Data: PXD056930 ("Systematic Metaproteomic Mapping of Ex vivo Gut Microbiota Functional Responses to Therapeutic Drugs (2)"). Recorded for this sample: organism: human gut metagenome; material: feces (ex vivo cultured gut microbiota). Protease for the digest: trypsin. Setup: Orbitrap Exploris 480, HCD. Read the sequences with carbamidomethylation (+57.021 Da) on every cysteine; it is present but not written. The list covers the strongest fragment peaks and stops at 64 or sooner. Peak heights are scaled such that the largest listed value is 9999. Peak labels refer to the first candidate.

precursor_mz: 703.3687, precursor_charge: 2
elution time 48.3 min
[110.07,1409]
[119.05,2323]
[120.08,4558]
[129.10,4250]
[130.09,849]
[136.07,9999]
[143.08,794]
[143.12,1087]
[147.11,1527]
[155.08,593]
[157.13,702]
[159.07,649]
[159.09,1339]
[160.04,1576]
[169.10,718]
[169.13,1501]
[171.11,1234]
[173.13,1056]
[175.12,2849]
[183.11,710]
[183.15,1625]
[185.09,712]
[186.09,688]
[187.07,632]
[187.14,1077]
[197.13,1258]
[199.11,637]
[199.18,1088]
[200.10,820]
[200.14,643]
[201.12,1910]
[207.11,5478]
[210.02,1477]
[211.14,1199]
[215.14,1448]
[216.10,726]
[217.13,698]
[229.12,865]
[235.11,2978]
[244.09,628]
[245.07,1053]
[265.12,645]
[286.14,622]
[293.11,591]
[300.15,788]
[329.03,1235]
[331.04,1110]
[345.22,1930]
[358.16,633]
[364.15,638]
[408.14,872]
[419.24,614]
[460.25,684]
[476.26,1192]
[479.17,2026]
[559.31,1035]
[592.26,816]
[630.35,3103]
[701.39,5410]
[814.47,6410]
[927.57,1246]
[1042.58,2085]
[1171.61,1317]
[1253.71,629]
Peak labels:
ion	m/z
y1	175.12
y3	345.22
y4	460.25
y5	559.31
y6	630.35
y7	701.39
y8	814.47
y9	927.57
y10	1042.58
y11	1171.61
b2	235.11
b3	364.15
b4	479.17
b5	592.26
a2	207.11
internal-AA	143.08
internal-AV-CO	143.12
internal-DA-CO	159.07
internal-AV	171.11
internal-DA	187.07
internal-DI-CO	201.12
internal-DI	229.12
internal-ED	245.07
internal-YE-CO	265.12
internal-AVD	286.14
internal-YE	293.11
internal-EDI	358.16
internal-YED	408.14
imm Y	136.07
Call: AYEDILAAVDAVR (prob. 0.99)
Modified residues: none
Chemical formula: C62H100N16O21
Calculated mass: 1404.7249 Da
Mass error: -1.5 ppm
Share of listed intensity explained: 58%
Backbone bonds with an ion: 10 of 12
Observed mass: 1404.723 Da
Order taken from the database: A1-Y2, A11-V12